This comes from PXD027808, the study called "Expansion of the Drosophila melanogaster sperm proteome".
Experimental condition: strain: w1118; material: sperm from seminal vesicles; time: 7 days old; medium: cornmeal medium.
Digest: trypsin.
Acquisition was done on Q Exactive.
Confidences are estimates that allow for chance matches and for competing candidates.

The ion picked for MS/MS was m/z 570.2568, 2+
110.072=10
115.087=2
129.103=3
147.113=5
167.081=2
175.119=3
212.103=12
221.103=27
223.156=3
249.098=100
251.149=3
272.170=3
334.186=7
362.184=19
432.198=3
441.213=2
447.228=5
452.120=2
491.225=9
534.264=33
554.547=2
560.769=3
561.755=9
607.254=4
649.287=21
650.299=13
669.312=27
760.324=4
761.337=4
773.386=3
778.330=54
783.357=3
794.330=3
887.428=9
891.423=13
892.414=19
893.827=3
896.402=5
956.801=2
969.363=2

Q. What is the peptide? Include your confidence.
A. {"(-17.03)-QHIEDSGAGSR": "almost certain"}

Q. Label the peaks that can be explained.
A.
| m/z | ion |
|---|---|
| 110.072 | immonium H |
| 175.119 | y_1 |
| 221.103 | a_2 |
| 223.156 | internal HI-CO |
| 249.098 | b_2 |
| 251.149 | internal HI |
| 334.186 | a_3 |
| 362.184 | b_3 |
| 447.228 | y_5 |
| 491.225 | b_4 |
| 534.264 | y_6 |
| 561.755 | precursor-NH3(2+) |
| 649.287 | y_7 |
| 760.324 | y_8-H2O |
| 778.330 | y_8 |
| 891.423 | y_9 |

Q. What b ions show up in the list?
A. b2, b3 and b4.

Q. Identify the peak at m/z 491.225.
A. The signal at m/z 491.225 corresponds to b_4, namely the first 4 residues (QHIE), charge 1+.